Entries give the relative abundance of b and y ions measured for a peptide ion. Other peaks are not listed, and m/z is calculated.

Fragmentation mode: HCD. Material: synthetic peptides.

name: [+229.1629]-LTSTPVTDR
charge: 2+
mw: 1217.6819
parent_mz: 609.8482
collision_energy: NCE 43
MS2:
175.119 ... 100 <y1>
632.382 ... 42 <b4>
343.254 ... 26 <b1>
531.334 ... 20 <b3>
587.315 ... 16 <y5>
444.302 ... 15 <b2>
876.442 ... 12 <y8>
290.146 ... 6 <y2>
391.194 ... 5 <y3>
775.394 ... 5 <y7>
828.503 ... 5 <b6>
688.362 ... 3 <y6>
490.262 ... 2 <y4>

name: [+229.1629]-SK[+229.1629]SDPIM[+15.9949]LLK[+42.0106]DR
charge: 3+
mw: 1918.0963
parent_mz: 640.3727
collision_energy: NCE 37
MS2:
438.763 ... 100 <b4^2>
175.119 ... 6 <y1>
543.832 ... 4 <b6^2>
1043.592 ... 3 <y8>
487.290 ... 2 <b5^2>
617.349 ... 2 <b7^2>
573.336 ... 1 <y4>
686.420 ... 1 <y5>
876.519 ... 1 <b4>

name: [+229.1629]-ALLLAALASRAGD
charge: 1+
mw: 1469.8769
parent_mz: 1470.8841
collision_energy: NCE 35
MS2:
782.534 ... 100 <b6>
711.497 ... 98 <b5>
640.460 ... 90 <b4>
527.375 ... 80 <b3>
895.618 ... 66 <b7>
414.291 ... 60 <b2>
966.655 ... 33 <b8>
301.207 ... 25 <b1>
1209.788 ... 21 <b10>
1337.847 ... 15 <b12>
1053.687 ... 12 <b9>
760.395 ... 11 <y8>

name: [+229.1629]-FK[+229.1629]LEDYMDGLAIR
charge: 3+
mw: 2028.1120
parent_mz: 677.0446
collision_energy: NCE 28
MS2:
546.329 ... 100 <b5^2>
529.346 ... 50 <y5>
750.894 ... 44 <b8^2>
175.119 ... 28 <y1>
938.476 ... 20 <y8>
488.815 ... 16 <b4^2>
871.465 ... 15 <b11^2>
627.860 ... 11 <b6^2>
835.947 ... 8 <b10^2>
367.752 ... 7 <b2^2>
424.294 ... 7 <b3^2>
779.405 ... 6 <b9^2>
693.381 ... 5 <b7^2>
928.007 ... 5 <b12^2>
644.373 ... 4 <y6>
377.239 ... 3 <b1>
1053.503 ... 3 <y9>
288.203 ... 2 <y2>
359.240 ... 2 <y3>
775.413 ... 2 <y7>
826.948 ... 2 <y12^2>
1182.546 ... 1 <y10>

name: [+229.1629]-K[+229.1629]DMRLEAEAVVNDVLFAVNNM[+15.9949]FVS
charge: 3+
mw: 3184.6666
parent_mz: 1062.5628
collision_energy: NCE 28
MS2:
1071.603 ... 100 <b15^2>
1015.061 ... 79 <b14^2>
1180.656 ... 69 <b17^2>
1230.190 ... 64 <b18^2>
1145.137 ... 62 <b16^2>
965.527 ... 54 <b13^2>
850.992 ... 31 <b11^2>
1287.212 ... 31 <b19^2>
801.458 ... 28 <b10^2>
351.731 ... 21 <b2^2>
908.014 ... 18 <b12^2>
1344.233 ... 15 <b20^2>
702.455 ... 13 <b2>
751.924 ... 13 <b9^2>
716.405 ... 10 <b8^2>
727.308 ... 10 <y6>
205.118 ... 5 <y2>

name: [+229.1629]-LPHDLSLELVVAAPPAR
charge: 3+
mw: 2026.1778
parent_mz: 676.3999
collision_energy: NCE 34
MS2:
567.821 ... 100 <b8^2>
681.404 ... 51 <y7>
624.363 ... 49 <b9^2>
582.336 ... 43 <y6>
440.262 ... 41 <y4>
446.758 ... 38 <b6^2>
346.700 ... 35 <b4^2>
403.242 ... 25 <b5^2>
511.299 ... 25 <y5>
780.473 ... 24 <y8>
893.557 ... 12 <y9>
673.898 ... 11 <b10^2>
503.300 ... 10 <b7^2>
343.254 ... 7 <b1>
692.393 ... 7 <b4>
1022.599 ... 7 <y10>
175.119 ... 6 <y1>
289.187 ... 5 <b3^2>
577.366 ... 5 <b3>
805.477 ... 5 <b5>
892.509 ... 5 <b6>
1134.636 ... 5 <b8>
1222.715 ... 3 <y12>
220.634 ... 2 <y4^2>
723.432 ... 2 <b11^2>
1005.593 ... 2 <b7>
1247.720 ... 2 <b9>

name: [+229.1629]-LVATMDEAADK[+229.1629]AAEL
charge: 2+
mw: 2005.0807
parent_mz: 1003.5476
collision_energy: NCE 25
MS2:
938.000 ... 100 <b14^2>
873.479 ... 49 <b13^2>
760.477 ... 42 <y5>
837.960 ... 36 <b12^2>
860.475 ... 32 <b6>
442.323 ... 29 <b2>
802.442 ... 29 <b11^2>
1246.619 ... 27 <b10>
343.254 ... 24 <b1>
1146.620 ... 23 <y9>
513.360 ... 17 <b3>
989.518 ... 14 <b7>
1564.773 ... 14 <y13>
745.448 ... 12 <b5>
1017.578 ... 12 <y8>
614.407 ... 11 <b4>
875.504 ... 11 <y6>
946.541 ... 10 <y7>
1261.647 ... 9 <y10>
1060.555 ... 7 <b8>
1131.592 ... 7 <b9>
1493.735 ... 7 <y12>
1663.841 ... 7 <y14>
1392.688 ... 6 <y11>

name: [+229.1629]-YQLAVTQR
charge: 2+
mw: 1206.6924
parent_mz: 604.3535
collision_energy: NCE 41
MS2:
705.413 ... 100 <b4>
521.292 ... 78 <b2>
175.119 ... 74 <y1>
634.376 ... 71 <b3>
393.234 ... 37 <b1>
804.482 ... 30 <b5>
815.473 ... 24 <y7>
687.415 ... 18 <y6>
574.331 ... 16 <y5>
404.225 ... 12 <y3>
303.178 ... 11 <y2>
905.529 ... 9 <b6>
503.294 ... 8 <y4>

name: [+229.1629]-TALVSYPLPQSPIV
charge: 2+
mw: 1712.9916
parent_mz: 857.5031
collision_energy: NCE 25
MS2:
1074.640 ... 100 <b8>
640.366 ... 68 <y6>
328.223 ... 44 <y3>
864.503 ... 41 <b6>
1386.783 ... 27 <b11>
415.255 ... 21 <y4>
850.503 ... 15 <y8>
614.407 ... 12 <b4>
701.440 ... 12 <b5>
1299.751 ... 12 <b10>
961.556 ... 5 <b7>
231.170 ... 4 <y2>
515.339 ... 4 <b3>
1013.567 ... 3 <y9>
402.255 ... 1 <b2>
1100.599 ... 1 <y10>